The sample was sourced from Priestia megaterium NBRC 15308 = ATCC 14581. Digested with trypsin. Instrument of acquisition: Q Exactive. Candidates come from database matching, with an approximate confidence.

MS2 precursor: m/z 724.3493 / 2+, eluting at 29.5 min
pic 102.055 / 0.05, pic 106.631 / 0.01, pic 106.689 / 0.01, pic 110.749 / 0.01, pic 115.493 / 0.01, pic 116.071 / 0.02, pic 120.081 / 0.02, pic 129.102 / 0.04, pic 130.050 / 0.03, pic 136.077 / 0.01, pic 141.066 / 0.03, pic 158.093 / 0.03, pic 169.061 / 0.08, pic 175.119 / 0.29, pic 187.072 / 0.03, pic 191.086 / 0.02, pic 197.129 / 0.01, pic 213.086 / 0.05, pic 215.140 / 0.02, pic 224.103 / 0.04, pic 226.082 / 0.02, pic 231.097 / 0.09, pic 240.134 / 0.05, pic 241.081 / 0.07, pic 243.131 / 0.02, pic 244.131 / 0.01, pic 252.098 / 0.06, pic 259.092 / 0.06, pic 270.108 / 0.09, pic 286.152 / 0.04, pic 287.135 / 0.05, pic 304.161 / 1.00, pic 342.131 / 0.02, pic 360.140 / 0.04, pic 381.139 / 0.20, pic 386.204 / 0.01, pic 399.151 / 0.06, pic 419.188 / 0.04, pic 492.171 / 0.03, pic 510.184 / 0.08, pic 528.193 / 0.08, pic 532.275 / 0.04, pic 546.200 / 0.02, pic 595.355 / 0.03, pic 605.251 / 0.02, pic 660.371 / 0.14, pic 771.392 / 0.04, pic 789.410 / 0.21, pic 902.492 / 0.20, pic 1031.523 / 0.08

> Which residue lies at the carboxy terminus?
Arginine [R].

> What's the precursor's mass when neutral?
The m/z less the proton mass (1.00728), all multiplied by 2, is 1446.684 Da.

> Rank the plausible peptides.
EGTEEIEKLDER
P(correct): 99%

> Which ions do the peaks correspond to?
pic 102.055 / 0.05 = a1, pic 106.631 / 0.01 = unassigned, pic 106.689 / 0.01 = unassigned, pic 110.749 / 0.01 = unassigned, pic 115.493 / 0.01 = unassigned, pic 116.071 / 0.02 = unassigned, pic 120.081 / 0.02 = unassigned, pic 129.102 / 0.04 = unassigned, pic 130.050 / 0.03 = unassigned, pic 136.077 / 0.01 = unassigned, pic 141.066 / 0.03 = unassigned, pic 158.093 / 0.03 = y1-NH3, pic 169.061 / 0.08 = b2-H2O, pic 175.119 / 0.29 = y1, pic 187.072 / 0.03 = b2, pic 191.086 / 0.02 = unassigned, pic 197.129 / 0.01 = unassigned, pic 213.086 / 0.05 = int(TE-H2O), pic 215.140 / 0.02 = unassigned, pic 224.103 / 0.04 = unassigned, pic 226.082 / 0.02 = unassigned, pic 231.097 / 0.09 = int(TE), pic 240.134 / 0.05 = unassigned, pic 241.081 / 0.07 = int(EE-H2O), pic 243.131 / 0.02 = unassigned, pic 244.131 / 0.01 = unassigned, pic 252.098 / 0.06 = unassigned, pic 259.092 / 0.06 = int(EE), pic 270.108 / 0.09 = b3-H2O, pic 286.152 / 0.04 = y2-H2O, pic 287.135 / 0.05 = y2-NH3, pic 304.161 / 1.00 = y2, pic 342.131 / 0.02 = int(TEE-H2O), pic 360.140 / 0.04 = int(TEE), pic 381.139 / 0.20 = unassigned, pic 386.204 / 0.01 = y6-H2O(2+), pic 399.151 / 0.06 = b4-H2O, pic 419.188 / 0.04 = y3, pic 492.171 / 0.03 = unassigned, pic 510.184 / 0.08 = unassigned, pic 528.193 / 0.08 = b5-H2O, pic 532.275 / 0.04 = y4, pic 546.200 / 0.02 = b5, pic 595.355 / 0.03 = unassigned, pic 605.251 / 0.02 = unassigned, pic 660.371 / 0.14 = y5, pic 771.392 / 0.04 = y6-H2O, pic 789.410 / 0.21 = y6, pic 902.492 / 0.20 = y7, pic 1031.523 / 0.08 = y8